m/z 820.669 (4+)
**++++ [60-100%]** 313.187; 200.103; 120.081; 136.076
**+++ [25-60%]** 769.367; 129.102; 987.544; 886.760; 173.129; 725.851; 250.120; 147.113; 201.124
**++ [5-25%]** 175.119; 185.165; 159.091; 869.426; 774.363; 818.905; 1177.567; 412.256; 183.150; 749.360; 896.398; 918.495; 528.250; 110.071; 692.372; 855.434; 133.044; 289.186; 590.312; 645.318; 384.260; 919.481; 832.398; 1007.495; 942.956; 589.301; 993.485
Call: AQLVPLPPSTYVEFTVSGTDC[+57.0215]VAKEATEAAK (secure)
Chemical formula: C145H231N35O49S | Calculated monoisotopic mass: 3278.6381 Da | Backbone bonds with an ion: 15 of 30 | Neutral mass: 3278.647 Da | Order not fixed by the main ion series: A1-Q2, P5-L6, P7-V12, G18-D20, C21-V22, A23-E25, A26-E28
Ions assigned:
b(3): 313.187
b(2): 200.103
F immonium: 120.081
Y immonium: 136.076
y(15)^2+: 769.367
y(1)-H2O: 129.102
b(10)-NH3: 987.544
y(25)^3+: 886.760
y(14)^2+: 725.851
y(1): 147.113
y(2)-NH3: 201.124
y(17)^2+: 869.426
y(16)^2+: 818.905
y(11): 1177.567
b(4): 412.256
y(9): 918.495
C(cam) immonium: 133.044
y(3): 289.186
y(6): 590.312
a(4): 384.260
y(19)^2+: 1007.495
y(18)^2+: 942.956
y(11)^2+: 589.301

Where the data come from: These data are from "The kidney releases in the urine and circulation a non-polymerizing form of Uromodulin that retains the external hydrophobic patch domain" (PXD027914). organism=Homo sapiens. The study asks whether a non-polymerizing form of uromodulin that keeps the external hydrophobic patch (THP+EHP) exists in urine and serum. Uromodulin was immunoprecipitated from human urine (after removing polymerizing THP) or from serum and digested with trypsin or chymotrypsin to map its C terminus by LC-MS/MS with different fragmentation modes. Experimental condition: material: urine; method: Orbitrap Exploris 480, FAIMS 3 compensation voltages, 180 min gradient. Digestion was done with trypsin. Fragmented by HCD.